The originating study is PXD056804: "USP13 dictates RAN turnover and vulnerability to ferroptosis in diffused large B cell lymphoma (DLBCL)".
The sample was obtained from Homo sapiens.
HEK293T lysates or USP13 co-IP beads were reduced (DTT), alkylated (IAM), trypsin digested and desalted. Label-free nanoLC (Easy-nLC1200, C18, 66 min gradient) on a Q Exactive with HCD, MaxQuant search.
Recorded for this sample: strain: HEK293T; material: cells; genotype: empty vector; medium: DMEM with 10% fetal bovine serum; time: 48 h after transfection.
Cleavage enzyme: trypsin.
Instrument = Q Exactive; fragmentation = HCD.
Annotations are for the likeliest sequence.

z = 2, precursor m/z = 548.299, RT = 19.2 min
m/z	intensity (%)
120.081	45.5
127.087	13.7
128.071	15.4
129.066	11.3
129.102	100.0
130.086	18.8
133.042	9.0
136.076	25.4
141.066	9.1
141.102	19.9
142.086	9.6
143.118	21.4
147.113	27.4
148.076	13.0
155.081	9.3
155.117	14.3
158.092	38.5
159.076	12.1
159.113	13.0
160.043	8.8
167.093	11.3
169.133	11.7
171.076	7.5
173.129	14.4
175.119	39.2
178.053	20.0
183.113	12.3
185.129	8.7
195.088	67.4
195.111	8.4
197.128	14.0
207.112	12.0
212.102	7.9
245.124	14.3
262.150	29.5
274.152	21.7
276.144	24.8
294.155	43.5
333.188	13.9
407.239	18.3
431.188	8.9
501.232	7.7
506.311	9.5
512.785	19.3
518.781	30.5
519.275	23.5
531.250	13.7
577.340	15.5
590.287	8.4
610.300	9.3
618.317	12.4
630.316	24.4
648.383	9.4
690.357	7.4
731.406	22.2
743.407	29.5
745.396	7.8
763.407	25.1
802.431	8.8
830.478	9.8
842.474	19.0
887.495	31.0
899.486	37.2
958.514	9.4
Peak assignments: [(333.188, "y3 +SRA"), (590.287, "y6 +AAD"), (802.431, "y8 +IV"), (958.514, "y10 +GV"), (195.088, "b2 +HG"), (294.155, "b3 +V"), (407.239, "b4 +I"), (506.311, "b5 +V"), (577.340, "b6 +A"), (648.383, "b7 +A"), (763.407, "b8 +D"), (431.188, "y4-NH3"), (501.232, "y5-H2O"), (276.144, "b3-H2O"), (745.396, "b8-H2O"), (167.093, "a2")]
Hits:
* HGVIVAADSRA | 0.99
Mods: none | Elemental formula: C46H78N16O15 | Matched intensity: 23% | Bond coverage: 8 of 10 | Source protein: Proteasome subunit beta type-5 (PSMB5, P28074) | Protein's organism: Homo sapiens | Peptide ends: one end was not made by the enzyme